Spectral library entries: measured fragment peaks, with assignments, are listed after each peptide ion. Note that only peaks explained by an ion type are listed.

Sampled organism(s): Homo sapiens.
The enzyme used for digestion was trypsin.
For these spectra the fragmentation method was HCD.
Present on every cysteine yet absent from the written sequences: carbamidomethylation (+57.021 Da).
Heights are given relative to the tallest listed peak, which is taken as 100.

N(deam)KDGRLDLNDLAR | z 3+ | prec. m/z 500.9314
112.088 3 imm(R-17)
158.093 6 y1-17
175.119 22 y1
214.130 1 GR internal
226.119 22 b2-18
227.103 3 b2-17
229.130 4 y2-17
244.130 5 b2
246.157 11 y2
329.157 3 DGR internal
334.673 4 b6-17^2
341.145 1 b3-18
342.212 1 y3-17
343.188 1 b6^2
359.159 1 b3
359.240 49 y3
391.694 7 b7-18^2
392.190 5 b7-17^2
400.701 4 b7^2
442.242 13 DGRL internal
448.236 1 b8-18^2
462.587 11 y12^3
474.269 19 y4
494.932 6 precursor-18^3
495.259 13 precursor-17^3
505.751 2 b9-17^2
514.265 2 b9^2
563.312 4 y10-17^2
571.284 4 y5-17
571.820 58 y10^2
588.311 21 y5
620.326 5 y11-18^2
620.822 12 y11-17^2
629.332 100 y11^2
684.365 2 y6-17
684.875 1 y12-17^2
685.370 6 b6
693.380 8 y12^2
693.883 8 y12^2 M+1
701.395 24 y6
782.387 1 b7-18
799.406 1 y7-17
800.393 1 b7
816.424 6 y7
929.509 7 y8
P(correct): 99%

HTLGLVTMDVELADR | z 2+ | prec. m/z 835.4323
175.119 30 y1
187.144 5 TL-28 internal
211.119 12 a2
215.138 4 TL internal
221.103 4 b2-18
239.113 100 b2
272.160 4 TLG internal
334.185 4 b3-18
352.196 5 b3
385.244 3 TLGL internal
409.217 10 b4
474.266 12 y4
494.308 6 a5
504.293 6 b5-18
522.303 18 b5
593.376 5 a6
603.362 12 b6-18
621.370 22 b6
702.382 29 y6
817.404 16 y7
826.425 70 precursor-18^2
826.926 80 precursor-17^2
948.447 13 y8
950.476 5 b9-18
1049.487 42 y9
1148.553 30 y10
1261.634 11 y11
1262.641 12 y11 M+1
1318.670 42 y12
1431.746 63 y13
1532.815 22 y14
P(correct): 99%

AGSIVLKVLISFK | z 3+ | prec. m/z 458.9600
101.071 18 a2
120.081 100 imm(F)
129.066 25 b2
129.102 82 y1-18
130.086 23 y1-17
147.113 33 y1
198.088 4 b3-18
216.098 6 b3
240.134 27 GSI-18 internal
258.145 13 GSI internal
276.169 4 y2-18
294.181 21 y2
300.191 6 SIV internal
311.173 2 b4-18
341.254 5 VLK internal
357.213 10 GSIV internal
381.212 29 y3
409.264 5 y7-17^2
413.275 2 SIVL internal
417.777 7 y7^2
454.339 8 IVLK internal
494.296 20 y4
523.850 5 y9^2
607.380 22 y5
652.419 6 y12^2
688.432 2 y6-18
706.448 30 y6
834.540 26 y7
947.624 18 y8
1046.686 5 y9
1047.696 6 y9 M+1
P(correct): 99%